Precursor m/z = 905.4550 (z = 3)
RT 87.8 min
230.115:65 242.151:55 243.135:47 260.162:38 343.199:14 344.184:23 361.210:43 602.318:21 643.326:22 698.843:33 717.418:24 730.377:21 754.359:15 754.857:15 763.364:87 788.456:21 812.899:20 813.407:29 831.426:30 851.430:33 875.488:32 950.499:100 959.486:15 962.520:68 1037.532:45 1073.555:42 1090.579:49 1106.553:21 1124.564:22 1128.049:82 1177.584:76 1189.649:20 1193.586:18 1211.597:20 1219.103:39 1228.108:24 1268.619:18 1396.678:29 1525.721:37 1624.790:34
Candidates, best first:
  ITQIEHEVSSSGQEVQSSAKEVTQL: 99%
Calculated mass: 2713.3406 Da | Precursor error: +0.9 ppm | From protein: Keratin, type I cytoskeletal 9 (KRT9, P35527) | Taxon: Homo sapiens | Specificity: one end was not made by the enzyme | Residues the ladder does not order: I1-Q3, I4-E7, K20-E21, Q24-L25
What each peak is: 950.499 is b8 | 763.364 is b14^2+ | 1128.049 is b21^2+ | 1177.584 is b22^2+ | 962.520 is y9 | 230.115 is int(TQ) | 242.151 is y2-H2O | 1090.579 is y10 | 243.135 is y2-NH3 | 1037.532 is b9 | 361.210 is y3 | 1073.555 is y10-NH3 | 1219.103 is b23-H2O^2+ | 260.162 is y2 | 1525.721 is b14 | 1624.790 is b15 | 698.843 is b13^2+ | 851.430 is b7 | 875.488 is y8 | 1396.678 is b13 | 813.407 is b15^2+ isotope | 717.418 is y6 | 1228.108 is b23^2+ | 344.184 is y3-NH3 | 1124.564 is b10 | 788.456 is y7 | 1106.553 is b10-H2O | 812.899 is b15^2+ | 1211.597 is b11 | 1189.649 is y11 | 1193.586 is b11-H2O | 1268.619 is b12 | 754.857 is b14-NH3^2+ | 754.359 is b14-H2O^2+ | 343.199 is b3

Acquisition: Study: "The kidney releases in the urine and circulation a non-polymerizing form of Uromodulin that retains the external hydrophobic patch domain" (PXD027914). The biological material was derived from Homo sapiens. Experimental condition: method: Orbitrap Fusion Lumos, chymotrypsin digest, EThcD. Protease for the digest: chymotrypsin. Fragmentation | HCD.